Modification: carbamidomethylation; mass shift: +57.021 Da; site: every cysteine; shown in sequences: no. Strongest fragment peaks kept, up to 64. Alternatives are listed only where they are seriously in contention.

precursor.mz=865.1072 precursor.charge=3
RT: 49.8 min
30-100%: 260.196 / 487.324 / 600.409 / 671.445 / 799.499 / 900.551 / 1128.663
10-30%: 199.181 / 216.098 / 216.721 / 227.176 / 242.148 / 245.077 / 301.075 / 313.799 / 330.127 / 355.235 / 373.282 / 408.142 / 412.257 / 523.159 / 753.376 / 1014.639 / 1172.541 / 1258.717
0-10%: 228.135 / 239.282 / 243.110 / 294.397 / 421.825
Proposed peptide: IIQNTEAGTEDYEDLTQALNLIK selected as M+1
ID confidence: 90%
Other possibilities: none close
PTMs: none | Backbone bonds with an ion: 11 of 22 | Precursor neutral mass: 2592.300 Da (M+1 peak)
Peaks accounted for:
199.181 → a(2)
216.098 → int. NT
227.176 → b(2)
228.135 → int. LN
242.148 → int. IQ
243.110 → int. QN
245.077 → int. ED
260.196 → y(2)
355.235 → b(3)
373.282 → y(3)
408.142 → int. EDY
412.257 → int. ALNL
487.324 → y(4)
600.409 → y(5)
671.445 → y(6)
753.376 → b(7)-NH3
799.499 → y(7)
900.551 → y(8)
1128.663 → y(10)
1172.541 → b(11)

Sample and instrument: The sample derives from Homo sapiens. Fragment ions were generated by HCD.